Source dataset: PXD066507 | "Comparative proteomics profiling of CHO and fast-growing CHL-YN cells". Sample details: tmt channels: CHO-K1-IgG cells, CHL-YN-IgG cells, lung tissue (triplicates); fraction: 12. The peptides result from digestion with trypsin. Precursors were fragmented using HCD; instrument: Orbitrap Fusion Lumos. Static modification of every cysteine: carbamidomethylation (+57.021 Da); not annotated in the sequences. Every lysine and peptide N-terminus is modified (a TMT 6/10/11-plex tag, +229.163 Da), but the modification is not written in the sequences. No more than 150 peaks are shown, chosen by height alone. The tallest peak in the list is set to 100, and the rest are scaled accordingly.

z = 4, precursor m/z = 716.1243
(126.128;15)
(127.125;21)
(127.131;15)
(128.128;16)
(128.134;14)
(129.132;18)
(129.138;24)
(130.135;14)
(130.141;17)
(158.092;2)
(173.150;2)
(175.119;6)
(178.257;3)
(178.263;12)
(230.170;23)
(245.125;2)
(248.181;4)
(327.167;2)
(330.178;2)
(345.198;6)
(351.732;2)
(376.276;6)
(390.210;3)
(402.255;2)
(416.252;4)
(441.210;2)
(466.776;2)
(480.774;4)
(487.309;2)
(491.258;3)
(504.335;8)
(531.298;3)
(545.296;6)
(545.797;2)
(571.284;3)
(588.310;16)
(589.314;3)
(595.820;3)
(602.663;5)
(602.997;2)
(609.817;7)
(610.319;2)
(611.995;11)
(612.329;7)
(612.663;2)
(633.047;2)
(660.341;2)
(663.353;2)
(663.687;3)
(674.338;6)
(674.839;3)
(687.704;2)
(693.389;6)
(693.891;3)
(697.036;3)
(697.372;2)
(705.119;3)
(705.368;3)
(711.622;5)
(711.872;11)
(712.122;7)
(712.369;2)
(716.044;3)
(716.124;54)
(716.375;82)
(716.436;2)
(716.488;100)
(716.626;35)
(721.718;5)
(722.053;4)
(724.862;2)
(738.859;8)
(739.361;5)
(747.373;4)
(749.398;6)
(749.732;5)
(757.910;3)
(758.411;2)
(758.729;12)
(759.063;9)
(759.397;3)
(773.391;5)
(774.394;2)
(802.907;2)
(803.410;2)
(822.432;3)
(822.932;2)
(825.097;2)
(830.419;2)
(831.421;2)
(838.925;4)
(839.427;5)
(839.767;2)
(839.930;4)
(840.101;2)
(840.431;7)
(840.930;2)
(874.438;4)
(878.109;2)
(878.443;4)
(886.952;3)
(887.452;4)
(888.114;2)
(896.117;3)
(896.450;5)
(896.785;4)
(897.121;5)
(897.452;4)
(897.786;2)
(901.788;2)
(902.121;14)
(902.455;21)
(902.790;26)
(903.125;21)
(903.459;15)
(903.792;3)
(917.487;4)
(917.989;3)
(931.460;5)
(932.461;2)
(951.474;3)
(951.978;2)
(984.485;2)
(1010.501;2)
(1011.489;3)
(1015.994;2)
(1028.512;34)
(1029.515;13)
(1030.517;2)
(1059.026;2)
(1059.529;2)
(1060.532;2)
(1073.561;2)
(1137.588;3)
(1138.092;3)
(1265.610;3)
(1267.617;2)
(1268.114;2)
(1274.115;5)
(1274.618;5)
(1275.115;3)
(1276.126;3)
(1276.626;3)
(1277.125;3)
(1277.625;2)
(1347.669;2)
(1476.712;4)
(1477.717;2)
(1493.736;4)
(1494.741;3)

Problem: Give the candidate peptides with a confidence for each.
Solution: DKEEEEEEKPGTGQPTGASR
Match confidence: 0.99
Lower-ranked matches: none

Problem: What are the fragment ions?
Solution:
| m/z | ion |
|---|---|
| 175.119 | y1 +R |
| 390.210 | y4 +GAS |
| 491.258 | y5 +T |
| 588.310 | y6 +P |
| 773.391 | y8 +GQ |
| 874.438 | y9 +T |
| 931.460 | y10 +G |
| 1028.512 | y11 +P |
| 693.389 | y12(2+) +K |
| 757.910 | y13(2+) +E |
| 822.432 | y14(2+) +E |
| 886.952 | y15(2+) +E |
| 951.474 | y16(2+) +E |
| 1015.994 | y17(2+) +E |
| 345.198 | b1 +D |
| 351.732 | b2(2+) +K |
| 416.252 | b3(2+) +E |
| 480.774 | b4(2+) +E |
| 545.296 | b5(2+) +E |
| 609.817 | b6(2+) +E |
| 1347.669 | b7 +E |
| 674.338 | b7(2+) |
| 1476.712 | b8 +E |
| 738.859 | b8(2+) |
| 917.487 | b9(2+) +K |
| 611.995 | b9(3+) |
| 663.353 | b11(3+) +PG |
| 697.036 | b12(3+) +T |
| 1073.561 | b13(2+) +G |
| 1137.588 | b14(2+) +Q |
| 758.729 | b14(3+) |
| 158.092 | y1-NH3 |
| 245.125 | y2-NH3 |
| 571.284 | y6-NH3 |
| 1010.501 | y11-H2O |
| 1011.489 | y11-NH3 |
| 749.398 | y13-NH3(2+) |
| 711.622 | p-H2O(4+) |
| 711.872 | p-NH3(4+) |
| 716.124 | p(4+) |
| 327.167 | int QPT |
| 441.210 | int PGTGQ |
| 487.309 | int KE |
| 230.170 | intact tag |
| 126.128 | tag reporter |
| 127.125 | tag reporter |
| 127.131 | tag reporter |
| 128.128 | tag reporter |
| 128.134 | tag reporter |
| 129.132 | tag reporter |
| 129.138 | tag reporter |
| 130.135 | tag reporter |
| 130.141 | tag reporter |
| 545.797 | b5(2+) 13C |
| 589.314 | y6 13C |
| 610.319 | b6(2+) 13C |
| 612.329 | b9(3+) 13C |
| 612.663 | b9(3+) 13C2 |
| 663.687 | b11(3+) 13C |
| 674.839 | b7(2+) 13C |
| 693.891 | y12(2+) 13C |
| 697.372 | b12(3+) 13C |
| 712.122 | p-NH3(4+) 13C |
| 712.369 | p-NH3(4+) 13C2 |
| 716.375 | p(4+) 13C |
| 716.626 | p(4+) 13C2 |
| 739.361 | b8(2+) 13C |
| 758.411 | y13(2+) 13C |
| 759.063 | b14(3+) 13C |
| 759.397 | b14(3+) 13C2 |
| 774.394 | y8 13C |
| 822.932 | y14(2+) 13C |
| 887.452 | y15(2+) 13C |
| 917.989 | b9(2+) 13C |
| 932.461 | y10 13C |
| 951.978 | y16(2+) 13C |
| 1029.515 | y11 13C |
| 1030.517 | y11 13C2 |
| 1138.092 | b14(2+) 13C |
| 1477.717 | b8 13C |

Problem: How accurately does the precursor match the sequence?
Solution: The deviation from the calculated m/z of 716.1238 is +0.8 ppm.

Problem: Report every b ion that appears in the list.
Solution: b1, b2, b3, b4, b5, b6, b7, b8, b9, b11, b12, b13 and b14.